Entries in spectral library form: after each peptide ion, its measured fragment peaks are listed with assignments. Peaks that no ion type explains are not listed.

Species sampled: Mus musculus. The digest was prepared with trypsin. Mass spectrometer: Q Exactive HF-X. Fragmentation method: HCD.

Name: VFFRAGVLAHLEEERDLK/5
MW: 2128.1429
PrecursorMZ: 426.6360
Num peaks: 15
147.113 458 y1
219.149 432 a2
260.197 999 y2
322.187 164 internal-LAH
330.688 197 y5++
390.204 270 y9+++
401.179 213 internal-ERD
516.272 237 y8++
584.802 453 y9++
620.321 283 y10++
650.379 324 a6
678.371 636 b6
789.405 224 y6
918.454 521 y7
1031.538 463 y8
Assignment confidence: 98%

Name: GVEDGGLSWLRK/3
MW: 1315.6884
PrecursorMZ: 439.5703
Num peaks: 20
102.055 72 Imm-E
129.102 999 a2
130.086 143 y1-NH3
147.113 392 y1
157.097 145 b2
201.123 71 internal-LS
230.076 39 internal-DGG
258.144 57 a3
303.213 59 y2
345.209 43 y5++
416.298 105 y3
430.259 38 y7++
458.770 134 y8++
516.286 115 y9++
571.799 153 y10-H2O++
580.807 96 y10++
602.379 112 y4
689.407 333 y5
859.519 41 y7
916.537 72 y8
Assignment confidence: 99%

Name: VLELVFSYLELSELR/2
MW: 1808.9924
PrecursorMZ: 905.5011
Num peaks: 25
136.076 133 Imm-Y
175.119 86 y1
185.165 342 a2
201.122 68 internal-LS
213.160 470 b2
215.139 117 internal-LE-CO
243.133 232 internal-LE
288.203 116 y2
324.191 50 b3-H2O
342.203 626 b3
356.218 138 internal-LEL
417.245 53 y3
427.293 85 a4
455.287 294 b4
504.280 117 y4
554.354 65 b5
617.366 107 y5
746.403 177 y6
859.488 246 y7
1022.552 270 y8
1109.584 447 y9
1256.653 999 y10
1355.722 332 y11
1468.808 112 y12
1597.861 97 y13
Assignment confidence: 99%